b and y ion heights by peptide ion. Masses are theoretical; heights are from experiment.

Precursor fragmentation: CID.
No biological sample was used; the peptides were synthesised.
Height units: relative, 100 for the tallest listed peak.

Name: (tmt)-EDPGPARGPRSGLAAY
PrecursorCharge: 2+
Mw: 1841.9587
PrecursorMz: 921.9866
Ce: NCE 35
peaks:
  359.213: 2  # b1
  474.240: 20  # b2
  559.807: 1  # y11++
  581.293: 2  # y6
  685.370: 100  # y14++
  742.884: 3  # y15++
  834.447: 1  # y8
  891.468: 5  # y9
  1369.734: 20  # y14

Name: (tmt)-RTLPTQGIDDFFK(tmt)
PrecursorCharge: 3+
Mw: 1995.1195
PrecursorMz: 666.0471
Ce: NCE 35
peaks:
  244.163: 2  # b2++
  300.705: 1  # b3++
  376.276: 23  # y1
  386.271: 5  # b1
  399.755: 3  # b5++
  463.785: 12  # b6++
  487.319: 1  # b2
  492.295: 40  # b7++
  523.344: 38  # y2
  548.837: 26  # b8++
  599.819: 1  # y8++
  600.403: 8  # b3
  606.351: 100  # b9++
  670.413: 23  # y3
  698.869: 3  # y10++
  737.399: 27  # b11++
  755.411: 2  # y11++
  785.440: 35  # y4
  798.503: 4  # b5
  810.933: 11  # b12++
  900.466: 30  # y5
  926.562: 4  # b6
  983.584: 9  # b7
  1013.551: 2  # y6
  1070.572: 7  # y7
  1096.668: 2  # b8
  1211.695: 2  # b9
  1326.721: 2  # b10

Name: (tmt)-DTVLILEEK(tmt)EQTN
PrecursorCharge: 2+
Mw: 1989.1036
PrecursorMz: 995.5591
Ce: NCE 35
peaks:
  345.197: 15  # b1
  446.245: 24  # b2
  545.313: 51  # b3
  658.397: 100  # b4
  750.458: 35  # b9++
  771.481: 79  # b5
  772.940: 21  # y11++
  814.979: 39  # b10++
  823.464: 7  # y12++
  848.468: 20  # y5
  879.008: 61  # b11++
  884.565: 39  # b6
  929.532: 52  # b12++
  977.510: 14  # y6
  1013.608: 32  # b7
  1106.553: 32  # y7
  1142.651: 23  # b8
  1219.637: 57  # y8
  1332.721: 30  # y9
  1445.805: 24  # y10
  1499.909: 5  # b9
  1544.873: 6  # y11
  1628.951: 12  # b10
  1645.921: 10  # y12

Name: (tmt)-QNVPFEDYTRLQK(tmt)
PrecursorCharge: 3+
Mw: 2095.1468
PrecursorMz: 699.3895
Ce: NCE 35
peaks:
  358.229: 6  # b1
  376.276: 17  # y1
  472.272: 16  # b2
  504.334: 9  # y2
  519.319: 100  # y6++
  571.340: 29  # b3
  576.832: 17  # y7++
  617.418: 14  # y3
  641.354: 2  # y8++
  668.393: 7  # b4
  714.888: 2  # y9++
  740.375: 7  # b10++
  763.414: 26  # y10++
  796.917: 1  # b11++
  812.948: 11  # y11++
  815.461: 4  # b5
  860.946: 2  # b12++
  869.970: 30  # y12++
  874.567: 2  # y5
  944.504: 10  # b6
  1037.630: 3  # y6
  1059.531: 29  # b7
  1222.594: 2  # b8
  1525.821: 3  # y10

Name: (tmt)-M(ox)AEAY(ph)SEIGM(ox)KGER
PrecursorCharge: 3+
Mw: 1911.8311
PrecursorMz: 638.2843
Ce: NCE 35
peaks:
  245.143: 8  # y4++
  304.162: 16  # y2
  318.660: 11  # y5++
  347.171: 57  # y6++
  361.183: 43  # y3
  377.206: 32  # b1
  403.713: 76  # y7++
  448.243: 19  # b2
  468.234: 16  # y8++
  489.278: 51  # y4
  511.750: 41  # y9++
  577.285: 78  # b3
  633.265: 19  # y10++
  648.322: 38  # b4
  668.784: 30  # y11++
  693.335: 100  # y6
  733.305: 8  # y12++
  768.824: 16  # y13++
  776.835: 8  # b11++
  805.346: 16  # b12++
  806.419: 30  # y7
  869.867: 78  # b13++
  891.352: 27  # b5
  935.461: 8  # y8
  978.384: 11  # b6
  1022.494: 5  # y9
  1107.427: 76  # b7
  1220.511: 16  # b8
  1277.532: 5  # b9

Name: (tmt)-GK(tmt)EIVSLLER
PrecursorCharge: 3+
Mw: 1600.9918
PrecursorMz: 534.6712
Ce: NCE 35
peaks:
  175.119: 19  # y1
  287.192: 4  # b1
  304.162: 2  # y2
  309.184: 5  # y5++
  322.728: 5  # b2++
  387.250: 63  # b3++
  417.246: 2  # y3
  443.792: 36  # b4++
  479.782: 6  # y8++
  493.326: 35  # b5++
  536.842: 41  # b6++
  593.384: 100  # b7++
  617.362: 13  # y5
  644.450: 1  # b2
  649.926: 82  # b8++
  658.411: 3  # y9++
  714.447: 76  # b9++
  716.430: 16  # y6
  829.514: 12  # y7
  886.576: 1  # b4
  958.557: 3  # y8
  985.645: 1  # b5

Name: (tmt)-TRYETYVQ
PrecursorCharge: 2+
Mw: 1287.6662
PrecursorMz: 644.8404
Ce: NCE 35
peaks:
  246.145: 5  # y2
  390.216: 10  # b4++
  440.740: 7  # b5++
  479.735: 1  # y7++
  487.319: 3  # b2
  522.272: 63  # b6++
  571.806: 100  # b7++
  779.425: 5  # b4
  880.473: 3  # b5
  958.463: 2  # y7
  1043.536: 20  # b6
  1142.604: 30  # b7

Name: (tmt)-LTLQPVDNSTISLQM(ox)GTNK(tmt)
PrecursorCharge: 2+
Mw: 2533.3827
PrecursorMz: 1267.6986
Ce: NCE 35
peaks:
  444.302: 9  # b2
  557.386: 14  # b3
  648.388: 14  # y4
  685.445: 73  # b4
  881.566: 9  # b6
  923.482: 9  # y6
  996.593: 59  # b7
  1036.566: 5  # y7
  1110.636: 9  # b8
  1123.598: 23  # y8
  1236.682: 100  # y9
  1298.715: 5  # b10
  1337.730: 5  # y10
  1411.799: 14  # b11
  1424.762: 5  # y11
  1498.831: 5  # b12
  1538.805: 41  # y12
  1611.916: 9  # b13
  1653.832: 9  # y13
  1739.974: 9  # b14
  1849.953: 32  # y15

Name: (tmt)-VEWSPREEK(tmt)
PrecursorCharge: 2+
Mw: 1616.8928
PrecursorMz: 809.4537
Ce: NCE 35
peaks:
  329.239: 24  # b1
  376.276: 34  # y1
  444.261: 5  # y5++
  458.281: 57  # b2
  487.777: 10  # y6++
  492.777: 5  # b6++
  505.318: 25  # y2
  557.298: 8  # b7++
  580.817: 100  # y7++
  621.819: 40  # b8++
  634.361: 17  # y3
  644.361: 26  # b3
  645.338: 17  # y8++
  731.393: 89  # b4
  790.462: 3  # y4
  828.445: 2  # b5
  887.515: 36  # y5
  974.547: 28  # y6
  984.546: 12  # b6
  1113.589: 16  # b7
  1160.626: 50  # y7
  1242.632: 33  # b8
  1289.669: 38  # y8

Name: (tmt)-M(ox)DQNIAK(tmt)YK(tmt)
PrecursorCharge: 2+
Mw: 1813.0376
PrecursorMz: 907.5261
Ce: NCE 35
peaks:
  376.276: 15  # y1
  377.206: 6  # b1
  492.233: 21  # b2
  539.339: 25  # y2
  540.863: 4  # y5++
  597.884: 3  # y6++
  620.291: 4  # b3
  638.360: 5  # b7++
  661.913: 100  # y7++
  719.427: 19  # y8++
  734.334: 6  # b4
  847.418: 21  # b5
  896.597: 12  # y3
  918.455: 6  # b6
  967.634: 36  # y4
  1080.718: 10  # y5
  1194.761: 11  # y6
  1275.713: 13  # b7
  1322.820: 57  # y7
  1437.847: 12  # y8
  1438.776: 17  # b8